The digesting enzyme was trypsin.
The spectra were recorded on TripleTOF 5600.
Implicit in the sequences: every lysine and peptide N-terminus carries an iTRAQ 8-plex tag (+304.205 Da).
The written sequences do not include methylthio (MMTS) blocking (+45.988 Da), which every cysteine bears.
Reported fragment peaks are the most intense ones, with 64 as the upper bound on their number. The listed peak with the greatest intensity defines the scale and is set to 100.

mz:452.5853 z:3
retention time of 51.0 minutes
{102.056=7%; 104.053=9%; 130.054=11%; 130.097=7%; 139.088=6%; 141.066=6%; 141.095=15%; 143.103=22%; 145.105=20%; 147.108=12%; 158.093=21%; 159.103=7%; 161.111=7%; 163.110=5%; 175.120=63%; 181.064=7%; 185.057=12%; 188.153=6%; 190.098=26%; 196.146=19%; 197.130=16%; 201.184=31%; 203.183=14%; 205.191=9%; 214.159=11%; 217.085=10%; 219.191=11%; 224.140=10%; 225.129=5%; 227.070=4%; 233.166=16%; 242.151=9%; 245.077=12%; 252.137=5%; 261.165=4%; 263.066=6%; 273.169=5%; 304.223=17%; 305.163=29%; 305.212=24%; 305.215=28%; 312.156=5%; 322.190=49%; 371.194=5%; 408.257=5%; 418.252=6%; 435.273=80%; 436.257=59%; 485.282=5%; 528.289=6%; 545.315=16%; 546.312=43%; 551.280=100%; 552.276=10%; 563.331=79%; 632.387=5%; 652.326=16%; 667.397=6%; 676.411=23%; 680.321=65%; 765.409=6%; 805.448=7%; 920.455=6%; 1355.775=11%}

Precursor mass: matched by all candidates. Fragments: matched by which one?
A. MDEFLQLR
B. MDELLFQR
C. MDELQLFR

Select C (MDELQLFR). Ion matches (b and y): 6 for A, 7 for B and 9 for C.

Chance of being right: 90%
Assignments:
551.28  b2
435.27  y3
563.33  y4
680.32  b3
175.12  y1
436.26  b1
322.19  y2
546.31  y4-NH3
305.16  y2-NH3
305.21  tag ion
676.41  y5
158.09  y1-NH3
652.33  a3
245.08  int DE
242.15  int LQ
104.05  Imm-M
102.06  Imm-E
805.45  y6
418.25  y3-NH3
371.19  int ELQ
408.26  a1